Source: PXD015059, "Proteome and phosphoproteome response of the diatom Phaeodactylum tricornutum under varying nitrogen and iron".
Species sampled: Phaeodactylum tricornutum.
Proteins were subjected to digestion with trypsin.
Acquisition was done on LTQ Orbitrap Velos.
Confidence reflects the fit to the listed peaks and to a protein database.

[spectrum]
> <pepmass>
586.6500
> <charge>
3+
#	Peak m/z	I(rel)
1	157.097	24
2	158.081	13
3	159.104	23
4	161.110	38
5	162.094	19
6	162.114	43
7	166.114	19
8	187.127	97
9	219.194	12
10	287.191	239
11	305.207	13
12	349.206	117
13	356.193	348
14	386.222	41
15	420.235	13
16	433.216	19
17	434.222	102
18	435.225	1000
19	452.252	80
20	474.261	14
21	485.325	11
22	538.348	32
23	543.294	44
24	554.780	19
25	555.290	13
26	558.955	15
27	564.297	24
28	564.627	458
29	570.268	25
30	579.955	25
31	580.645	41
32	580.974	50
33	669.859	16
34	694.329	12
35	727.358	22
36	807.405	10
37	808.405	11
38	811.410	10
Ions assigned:
- y2 +SK[+304.2054], 538.348
- y6++, 474.261
- b1 +[+304.2054]-D, 420.235
- b4 +VYE, 811.410
- precursor-H2O+++, 580.645
- precursor-NH3+++, 580.974
Best candidate: [+304.2054]-DVYEQGSHSK[+304.2054] (confidence 0.90)
PTMs: an iTRAQ 8-plex tag on the N-terminus and an iTRAQ 8-plex tag on K10
Calculated monoisotopic mass: 1756.9205 Da
Precursor mass error: +4.3 ppm
Matched intensity: 5%
Protein: Uncharacterized protein (PTTT1_LOCUS39312, A0A8J9TIT4)
Protein positions: 27-36
Organism: Phaeodactylum tricornutum
Order not fixed by the main ion series: V2-E4, Q5-H8, S9-K10